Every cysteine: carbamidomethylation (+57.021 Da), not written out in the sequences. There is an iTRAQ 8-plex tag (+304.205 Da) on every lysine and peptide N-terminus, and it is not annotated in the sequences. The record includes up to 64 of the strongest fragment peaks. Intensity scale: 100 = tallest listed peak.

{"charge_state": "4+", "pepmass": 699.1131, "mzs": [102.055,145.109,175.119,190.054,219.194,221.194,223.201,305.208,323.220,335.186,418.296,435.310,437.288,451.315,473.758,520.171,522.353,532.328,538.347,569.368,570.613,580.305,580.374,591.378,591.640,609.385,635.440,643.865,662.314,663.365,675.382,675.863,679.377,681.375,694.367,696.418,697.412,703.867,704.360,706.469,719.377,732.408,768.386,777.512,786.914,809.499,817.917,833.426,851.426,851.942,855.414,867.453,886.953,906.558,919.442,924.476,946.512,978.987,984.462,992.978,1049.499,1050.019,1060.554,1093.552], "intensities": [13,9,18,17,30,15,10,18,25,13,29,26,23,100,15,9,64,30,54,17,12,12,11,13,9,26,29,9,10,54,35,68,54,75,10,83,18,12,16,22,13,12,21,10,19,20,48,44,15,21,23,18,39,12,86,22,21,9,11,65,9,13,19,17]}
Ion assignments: 451.315 (y1), 696.418 (y4), 538.347 (y2), 817.917 (y12++), 833.426 (b5), 418.296 (b1), 609.385 (y3), 924.476 (y14++), 768.386 (y11++), 946.512 (b6), 809.499 (y5), 1060.554 (b7), 867.453 (y13++), 591.378 (y3-H2O), 102.055 (Imm-E), 719.377 (b4), 703.867 (y10++)
Leading candidate: LGEDNINVVEGNEQFISASK plus a sodium ion in place of a proton (+21.982 Da), site not determined (highly likely, 90%)
Protein match: Serine protease 1 (PRSS1, P00760) | Location: 73-92 | Neutral mass: 2792.423 Da

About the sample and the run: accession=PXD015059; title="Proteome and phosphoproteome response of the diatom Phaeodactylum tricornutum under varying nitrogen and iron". The sample analysed here came from Phaeodactylum tricornutum. Sample details: material: cells. The digesting enzyme was trypsin. Spectrometer: LTQ Orbitrap Velos.